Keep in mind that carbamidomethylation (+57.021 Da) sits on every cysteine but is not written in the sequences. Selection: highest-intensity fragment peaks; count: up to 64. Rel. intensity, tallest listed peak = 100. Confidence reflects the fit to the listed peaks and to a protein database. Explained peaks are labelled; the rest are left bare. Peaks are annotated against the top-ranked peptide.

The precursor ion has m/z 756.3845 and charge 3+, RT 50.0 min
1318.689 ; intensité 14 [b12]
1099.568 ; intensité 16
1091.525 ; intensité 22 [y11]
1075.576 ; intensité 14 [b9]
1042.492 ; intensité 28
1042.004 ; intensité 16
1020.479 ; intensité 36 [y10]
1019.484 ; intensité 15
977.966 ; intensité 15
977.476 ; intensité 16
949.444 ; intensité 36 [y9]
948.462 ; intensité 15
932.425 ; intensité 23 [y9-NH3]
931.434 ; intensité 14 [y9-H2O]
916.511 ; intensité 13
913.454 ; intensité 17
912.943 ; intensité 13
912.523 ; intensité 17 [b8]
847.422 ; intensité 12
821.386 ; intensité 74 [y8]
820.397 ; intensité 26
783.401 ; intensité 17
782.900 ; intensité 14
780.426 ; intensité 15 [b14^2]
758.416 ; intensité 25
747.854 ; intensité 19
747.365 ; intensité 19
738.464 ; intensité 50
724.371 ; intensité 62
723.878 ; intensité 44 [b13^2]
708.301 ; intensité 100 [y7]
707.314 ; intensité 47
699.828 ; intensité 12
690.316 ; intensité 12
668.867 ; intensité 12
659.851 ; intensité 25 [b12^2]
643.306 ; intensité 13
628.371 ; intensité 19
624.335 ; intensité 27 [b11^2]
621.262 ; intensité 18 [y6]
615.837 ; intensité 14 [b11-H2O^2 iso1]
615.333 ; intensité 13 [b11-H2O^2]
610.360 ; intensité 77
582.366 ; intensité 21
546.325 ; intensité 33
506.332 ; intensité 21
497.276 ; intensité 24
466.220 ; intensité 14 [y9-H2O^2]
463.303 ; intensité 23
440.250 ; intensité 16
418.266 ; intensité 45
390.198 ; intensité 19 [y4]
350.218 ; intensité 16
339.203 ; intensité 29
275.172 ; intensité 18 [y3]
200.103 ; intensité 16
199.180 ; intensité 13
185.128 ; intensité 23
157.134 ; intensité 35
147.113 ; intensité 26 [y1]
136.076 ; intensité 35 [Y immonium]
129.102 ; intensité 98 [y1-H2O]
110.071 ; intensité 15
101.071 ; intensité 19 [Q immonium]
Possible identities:
1. LKKENGLEYTAAQISCAN[Deamidated]GAK: 0.98
Mods: deamidation on N18
Molecular formula: C96H159N27O34S
Calculated mass: 2266.1263 Da
Error: +2.3 ppm
Matched intensity: 44%
Bonds covered: 11 of 20
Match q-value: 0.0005
Precursor neutral mass: 2266.132 Da
Order taken from the database: L1-E8, C16-A17, G19-A20

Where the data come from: Proteins were subjected to digestion with trypsin. Spectra were recorded on Orbitrap Exploris 480 using HCD fragmentation.